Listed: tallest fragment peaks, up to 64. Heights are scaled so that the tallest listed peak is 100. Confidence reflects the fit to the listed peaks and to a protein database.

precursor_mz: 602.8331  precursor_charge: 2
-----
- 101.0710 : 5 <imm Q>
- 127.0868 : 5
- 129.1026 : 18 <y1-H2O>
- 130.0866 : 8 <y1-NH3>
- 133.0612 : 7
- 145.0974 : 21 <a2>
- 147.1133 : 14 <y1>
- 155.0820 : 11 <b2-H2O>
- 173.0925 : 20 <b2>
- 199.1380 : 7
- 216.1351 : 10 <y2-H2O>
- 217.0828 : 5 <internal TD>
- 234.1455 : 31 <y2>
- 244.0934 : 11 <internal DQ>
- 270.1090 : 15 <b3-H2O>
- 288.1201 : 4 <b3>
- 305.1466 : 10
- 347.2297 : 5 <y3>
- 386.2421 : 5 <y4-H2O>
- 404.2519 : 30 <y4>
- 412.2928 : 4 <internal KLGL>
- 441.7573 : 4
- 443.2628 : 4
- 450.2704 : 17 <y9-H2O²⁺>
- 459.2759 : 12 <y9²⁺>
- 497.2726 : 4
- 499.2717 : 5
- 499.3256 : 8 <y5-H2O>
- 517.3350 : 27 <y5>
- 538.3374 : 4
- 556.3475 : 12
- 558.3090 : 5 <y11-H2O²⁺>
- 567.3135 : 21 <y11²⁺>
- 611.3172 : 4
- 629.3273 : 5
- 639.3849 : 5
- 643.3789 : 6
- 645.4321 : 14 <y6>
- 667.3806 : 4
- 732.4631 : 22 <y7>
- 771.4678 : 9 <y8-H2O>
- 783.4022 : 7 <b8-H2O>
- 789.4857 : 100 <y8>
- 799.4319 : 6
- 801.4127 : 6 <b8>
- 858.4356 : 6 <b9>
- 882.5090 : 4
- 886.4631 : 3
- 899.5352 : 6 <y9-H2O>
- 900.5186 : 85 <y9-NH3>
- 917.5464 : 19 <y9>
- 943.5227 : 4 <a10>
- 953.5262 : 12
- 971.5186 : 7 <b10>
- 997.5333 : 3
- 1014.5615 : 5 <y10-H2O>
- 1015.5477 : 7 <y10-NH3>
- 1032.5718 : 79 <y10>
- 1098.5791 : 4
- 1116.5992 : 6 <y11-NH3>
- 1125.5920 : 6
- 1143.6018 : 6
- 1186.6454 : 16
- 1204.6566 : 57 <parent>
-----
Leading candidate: ATDQGSKLGLSK
Confidence: 0.99
Mods: none
Formula: C50H89N15O19
Monoisotopic mass: 1203.6459 Da
Matched intensity: 84%
Organism: Homo sapiens
Measured neutral mass: 1203.652 Da
Residues the ladder does not order: none

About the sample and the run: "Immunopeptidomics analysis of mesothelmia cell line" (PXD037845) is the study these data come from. The sample derives from Homo sapiens. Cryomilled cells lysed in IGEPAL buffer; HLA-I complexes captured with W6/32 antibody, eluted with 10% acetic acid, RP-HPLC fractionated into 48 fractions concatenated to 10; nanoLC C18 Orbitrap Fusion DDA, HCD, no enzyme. Which protease was used? None; the peptides were measured undigested. The mass spectrometer was Orbitrap Fusion.